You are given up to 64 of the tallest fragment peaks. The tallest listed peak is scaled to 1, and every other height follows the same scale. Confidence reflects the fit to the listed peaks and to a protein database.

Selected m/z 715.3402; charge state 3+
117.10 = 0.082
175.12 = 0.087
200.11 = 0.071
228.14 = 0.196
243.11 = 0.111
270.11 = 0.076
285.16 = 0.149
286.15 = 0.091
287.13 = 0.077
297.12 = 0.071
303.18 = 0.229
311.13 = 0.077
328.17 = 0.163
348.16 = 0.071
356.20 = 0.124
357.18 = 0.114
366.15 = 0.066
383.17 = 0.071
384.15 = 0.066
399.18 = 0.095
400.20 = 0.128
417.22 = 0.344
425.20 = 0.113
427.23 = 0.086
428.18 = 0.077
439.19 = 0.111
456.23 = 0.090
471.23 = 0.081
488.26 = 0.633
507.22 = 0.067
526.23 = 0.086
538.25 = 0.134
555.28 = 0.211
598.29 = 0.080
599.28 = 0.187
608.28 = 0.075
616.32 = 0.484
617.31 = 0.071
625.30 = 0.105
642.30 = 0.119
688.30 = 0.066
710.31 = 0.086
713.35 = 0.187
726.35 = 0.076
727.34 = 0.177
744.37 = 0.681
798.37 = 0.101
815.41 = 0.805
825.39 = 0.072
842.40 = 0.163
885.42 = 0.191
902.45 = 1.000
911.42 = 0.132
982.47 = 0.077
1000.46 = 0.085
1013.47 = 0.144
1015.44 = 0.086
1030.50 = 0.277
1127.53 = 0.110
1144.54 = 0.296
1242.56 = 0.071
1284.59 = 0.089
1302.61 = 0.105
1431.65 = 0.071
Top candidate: VQGAAQSAESANQSAQQANQR (99%)
Error: -0.7 ppm; Matched intensity: 78%; Bonds covered: 17 of 20; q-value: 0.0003
Explained peaks:
117.10 = 0.082 = ?
175.12 = 0.087 = y1
200.11 = 0.071 = ?
228.14 = 0.196 = b2
243.11 = 0.111 = internal-NQ
270.11 = 0.076 = ?
285.16 = 0.149 = b3
286.15 = 0.091 = y2-NH3
287.13 = 0.077 = internal-AQS
297.12 = 0.071 = ?
303.18 = 0.229 = y2
311.13 = 0.077 = ?
328.17 = 0.163 = ?
348.16 = 0.071 = ?
356.20 = 0.124 = b4
357.18 = 0.114 = ?
366.15 = 0.066 = ?
383.17 = 0.071 = ?
384.15 = 0.066 = ?
399.18 = 0.095 = ?
400.20 = 0.128 = y3-NH3
417.22 = 0.344 = y3
425.20 = 0.113 = ?
427.23 = 0.086 = b5
428.18 = 0.077 = ?
439.19 = 0.111 = ?
456.23 = 0.090 = ?
471.23 = 0.081 = y4-NH3
488.26 = 0.633 = y4
507.22 = 0.067 = ?
526.23 = 0.086 = ?
538.25 = 0.134 = ?
555.28 = 0.211 = b6
598.29 = 0.080 = ?
599.28 = 0.187 = y5-NH3
608.28 = 0.075 = ?
616.32 = 0.484 = y5
617.31 = 0.071 = ?
625.30 = 0.105 = b7-NH3
642.30 = 0.119 = ?
688.30 = 0.066 = ?
710.31 = 0.086 = ?
713.35 = 0.187 = b8
726.35 = 0.076 = ?
727.34 = 0.177 = y6-NH3
744.37 = 0.681 = y6
798.37 = 0.101 = y7-NH3
815.41 = 0.805 = y7
825.39 = 0.072 = b9-NH3
842.40 = 0.163 = b9
885.42 = 0.191 = y8-NH3
902.45 = 1.000 = y8
911.42 = 0.132 = b10-H2O
982.47 = 0.077 = b11-H2O
1000.46 = 0.085 = b11
1013.47 = 0.144 = y9-NH3
1015.44 = 0.086 = ?
1030.50 = 0.277 = y9
1127.53 = 0.110 = y10-NH3
1144.54 = 0.296 = y10
1242.56 = 0.071 = b13
1284.59 = 0.089 = y12-H2O
1302.61 = 0.105 = y12
1431.65 = 0.071 = y13

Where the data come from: Proteins were subjected to digestion with trypsin. The measurements were made on TripleTOF 5600.